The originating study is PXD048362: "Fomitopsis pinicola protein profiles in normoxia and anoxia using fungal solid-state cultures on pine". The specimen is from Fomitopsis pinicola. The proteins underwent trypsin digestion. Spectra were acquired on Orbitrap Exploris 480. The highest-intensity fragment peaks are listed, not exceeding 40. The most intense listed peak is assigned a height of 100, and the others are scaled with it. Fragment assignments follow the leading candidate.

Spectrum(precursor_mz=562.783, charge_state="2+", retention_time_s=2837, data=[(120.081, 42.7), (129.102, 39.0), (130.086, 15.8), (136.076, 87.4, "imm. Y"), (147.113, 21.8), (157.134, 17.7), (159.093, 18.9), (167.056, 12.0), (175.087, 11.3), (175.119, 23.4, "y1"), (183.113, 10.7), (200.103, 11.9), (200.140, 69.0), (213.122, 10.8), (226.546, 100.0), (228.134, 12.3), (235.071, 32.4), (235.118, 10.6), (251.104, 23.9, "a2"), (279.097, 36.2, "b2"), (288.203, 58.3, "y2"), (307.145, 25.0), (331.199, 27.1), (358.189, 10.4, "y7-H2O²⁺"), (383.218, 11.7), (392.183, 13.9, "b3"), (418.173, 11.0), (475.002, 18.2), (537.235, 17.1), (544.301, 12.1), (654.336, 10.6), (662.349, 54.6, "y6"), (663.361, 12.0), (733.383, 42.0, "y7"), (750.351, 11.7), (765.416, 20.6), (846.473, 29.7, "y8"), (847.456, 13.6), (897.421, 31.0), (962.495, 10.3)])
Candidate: YDLATASDLR
P(correct): 99%
Modifications: none
Calculated monoisotopic mass: 1123.5510 Da
Matched intensity: 36%
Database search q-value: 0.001